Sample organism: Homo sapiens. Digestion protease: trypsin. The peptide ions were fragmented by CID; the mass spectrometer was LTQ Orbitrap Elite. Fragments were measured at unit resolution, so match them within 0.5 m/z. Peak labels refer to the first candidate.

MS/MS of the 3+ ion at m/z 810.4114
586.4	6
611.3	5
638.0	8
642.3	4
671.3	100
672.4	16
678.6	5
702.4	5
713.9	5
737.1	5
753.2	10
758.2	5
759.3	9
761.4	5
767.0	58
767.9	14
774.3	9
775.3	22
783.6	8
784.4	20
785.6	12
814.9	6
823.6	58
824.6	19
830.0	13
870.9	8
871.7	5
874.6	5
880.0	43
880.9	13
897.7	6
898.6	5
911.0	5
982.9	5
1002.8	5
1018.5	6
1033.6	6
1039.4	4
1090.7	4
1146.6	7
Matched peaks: y6 at 671.3; y7 +L at 784.4; y8 +L at 897.7; y11 2+ +KEE at 642.3; b6 at 611.3; b9 +C[+47.9847]QQ at 1018.5; b10 +Q at 1146.6; b11 2+ +K at 638.0; b13 2+ +EE at 767.0; b14 2+ +L at 823.6; b15 2+ +L at 880.0; y6 isotope at 672.4; y7 isotope at 785.6
First choice: LPPTTTC[+47.9847]QQQKEELLPAQDIK 0.35
Measured neutral mass: 2428.212 Da